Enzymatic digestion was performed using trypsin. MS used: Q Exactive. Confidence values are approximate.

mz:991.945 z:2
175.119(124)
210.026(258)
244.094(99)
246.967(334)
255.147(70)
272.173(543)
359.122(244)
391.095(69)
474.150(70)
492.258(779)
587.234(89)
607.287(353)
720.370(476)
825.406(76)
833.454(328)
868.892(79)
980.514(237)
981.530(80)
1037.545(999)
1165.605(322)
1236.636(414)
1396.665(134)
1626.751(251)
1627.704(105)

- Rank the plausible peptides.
  IDQDDC[+57.0215]AQGFILDGYPR
Match probability: 99%
Lower-ranked matches: none found

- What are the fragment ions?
  y1 175.119
internal DQ 244.094
y2-17 255.147
y2 272.173
internal DQD 359.122
internal DDC[+57.0215] 391.095
internal DQDD 474.150
y4 492.258
b5 587.234
y5 607.287
y6 720.370
y7 833.454
y15-18^2 868.892
y8 980.514
y9 1037.545
y10 1165.605
y11 1236.636
y12 1396.665

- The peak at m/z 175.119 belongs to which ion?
  What appears at m/z 175.119 is y1, namely the last residue (R), charge 1+.

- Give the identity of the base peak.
  m/z 1037.545 represents y9, namely the last 9 residues (GFILDGYPR), charge 1+.